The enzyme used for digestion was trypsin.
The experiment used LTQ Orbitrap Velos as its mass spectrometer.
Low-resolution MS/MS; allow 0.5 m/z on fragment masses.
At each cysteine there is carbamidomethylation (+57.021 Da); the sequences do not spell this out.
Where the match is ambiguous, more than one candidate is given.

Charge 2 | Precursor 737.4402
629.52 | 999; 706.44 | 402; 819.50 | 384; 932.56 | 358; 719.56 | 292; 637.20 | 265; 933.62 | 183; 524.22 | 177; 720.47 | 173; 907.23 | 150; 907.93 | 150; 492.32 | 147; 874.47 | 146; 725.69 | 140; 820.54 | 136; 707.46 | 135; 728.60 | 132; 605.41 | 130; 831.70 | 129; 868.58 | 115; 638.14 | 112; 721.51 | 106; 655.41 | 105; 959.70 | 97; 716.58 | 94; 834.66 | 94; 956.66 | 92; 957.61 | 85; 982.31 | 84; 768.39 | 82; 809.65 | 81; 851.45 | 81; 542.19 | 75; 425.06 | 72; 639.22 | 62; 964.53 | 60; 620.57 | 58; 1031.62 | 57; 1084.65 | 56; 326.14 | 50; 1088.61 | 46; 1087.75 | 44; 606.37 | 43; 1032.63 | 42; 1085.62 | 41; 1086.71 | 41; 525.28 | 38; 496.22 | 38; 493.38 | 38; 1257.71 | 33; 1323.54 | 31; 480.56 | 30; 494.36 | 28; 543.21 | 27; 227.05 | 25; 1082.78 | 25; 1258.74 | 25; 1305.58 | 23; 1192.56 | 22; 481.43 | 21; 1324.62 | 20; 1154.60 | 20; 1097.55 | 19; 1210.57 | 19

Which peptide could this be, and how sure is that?
ESPEVLLTLDILK(+4.03) (0.99)

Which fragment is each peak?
{"b4-H2O": 425.06, "y4": 492.32, "y4 13C": 493.38, "b5-H2O": 524.22, "b5-H2O 13C": 525.28, "b5": 542.19, "b5 13C": 543.21, "y5": 605.41, "y5 13C": 606.37, "y11²⁺": 629.52, "b6": 655.41, "y6": 706.44, "y6 13C": 707.46, "parent-H2O²⁺": 728.60, "b7": 768.39, "y7": 819.50, "y7 13C": 820.54, "b8-H2O": 851.45, "y8": 932.56, "y8 13C": 933.62, "b9-H2O": 964.53, "y9": 1031.62, "y9 13C": 1032.63, "b10": 1097.55, "b11-H2O": 1192.56, "b11": 1210.57, "y11": 1257.71, "y11 13C": 1258.74, "b12-H2O": 1305.58}

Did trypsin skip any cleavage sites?
Missed sites: 0.

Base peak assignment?
It is y11²⁺ at m/z 629.52: the last 11 residues (PEVLLTLDILK), charge 2+.